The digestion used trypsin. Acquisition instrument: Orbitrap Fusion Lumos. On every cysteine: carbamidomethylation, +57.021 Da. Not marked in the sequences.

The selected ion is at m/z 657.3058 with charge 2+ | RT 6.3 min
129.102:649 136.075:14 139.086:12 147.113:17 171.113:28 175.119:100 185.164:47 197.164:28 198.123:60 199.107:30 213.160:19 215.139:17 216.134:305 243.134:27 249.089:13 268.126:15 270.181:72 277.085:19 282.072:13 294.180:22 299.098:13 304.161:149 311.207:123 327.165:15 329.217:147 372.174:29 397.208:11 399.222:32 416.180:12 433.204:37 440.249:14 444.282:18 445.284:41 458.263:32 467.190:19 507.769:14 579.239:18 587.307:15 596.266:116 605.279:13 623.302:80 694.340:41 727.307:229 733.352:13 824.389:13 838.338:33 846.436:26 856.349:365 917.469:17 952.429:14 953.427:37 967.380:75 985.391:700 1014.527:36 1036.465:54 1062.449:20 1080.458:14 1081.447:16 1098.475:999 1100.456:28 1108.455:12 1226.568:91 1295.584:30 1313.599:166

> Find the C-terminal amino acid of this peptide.
Arginine, R.

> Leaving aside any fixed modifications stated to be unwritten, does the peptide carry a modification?
None to report.

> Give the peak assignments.
175.12: y1 +R
304.16: y2 +E
433.20: y3 +E
596.27: y4 +Y
727.31: y5 +M
856.35: y6 +E
985.39: y7 +E
1098.48: y8 +L
1226.57: y9 +K
216.13: b2 +SK
329.22: b3 +L
458.26: b4 +E
587.31: b5 +E
416.18: y3-NH3
579.24: y4-NH3
838.34: y6-H2O
967.38: y7-H2O
1080.46: y8-H2O
1081.45: y8-NH3
605.28: y9-NH3++
198.12: b2-H2O
199.11: b2-NH3
311.21: b3-H2O
440.25: b4-H2O
1313.60: precursor
215.14: int(LE-CO)
243.13: int(LE)
372.17: int(LEE)
136.08: immonium Y

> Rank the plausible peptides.
SKLEEMYEER [99%]